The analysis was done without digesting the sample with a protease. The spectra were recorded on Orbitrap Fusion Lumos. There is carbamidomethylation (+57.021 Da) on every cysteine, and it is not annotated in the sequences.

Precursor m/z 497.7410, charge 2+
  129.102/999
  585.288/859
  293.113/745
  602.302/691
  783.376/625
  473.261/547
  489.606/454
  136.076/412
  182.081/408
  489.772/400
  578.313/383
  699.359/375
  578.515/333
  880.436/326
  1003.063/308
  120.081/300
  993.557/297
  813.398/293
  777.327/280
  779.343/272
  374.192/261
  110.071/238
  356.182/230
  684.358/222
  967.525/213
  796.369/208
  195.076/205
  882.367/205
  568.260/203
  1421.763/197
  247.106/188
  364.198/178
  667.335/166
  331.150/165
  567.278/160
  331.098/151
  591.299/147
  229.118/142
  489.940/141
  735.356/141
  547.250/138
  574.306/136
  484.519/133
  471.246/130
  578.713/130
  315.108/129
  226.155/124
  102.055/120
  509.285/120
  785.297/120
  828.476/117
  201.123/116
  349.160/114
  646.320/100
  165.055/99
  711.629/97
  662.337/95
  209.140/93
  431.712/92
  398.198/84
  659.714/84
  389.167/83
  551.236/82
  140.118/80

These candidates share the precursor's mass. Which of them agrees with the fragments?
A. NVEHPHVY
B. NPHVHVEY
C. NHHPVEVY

Answer B: NPHVHVEY. For the b and y ions, the match counts are 3 for A, 9 for B and 5 for C.

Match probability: 99%
Peaks accounted for: 102.055 -> immonium E, 110.071 -> immonium H, 136.076 -> immonium Y, 182.081 -> y1, 195.076 -> b2-NH3, 293.113 -> y2-H2O, 331.150 -> b3-H2O, 349.160 -> b3, 374.192 -> HVH internal, 398.198 -> b7-H2O++, 431.712 -> y7-H2O++, 471.246 -> PHVH internal, 473.261 -> HVHV internal, 547.250 -> y4, 567.278 -> b5-H2O, 568.260 -> b5-NH3, 585.288 -> b5, 646.320 -> y5, 667.335 -> b6-NH3, 684.358 -> b6, 699.359 -> PHVHVE internal, 783.376 -> y6, 796.369 -> b7-NH3, 813.398 -> b7, 880.436 -> y7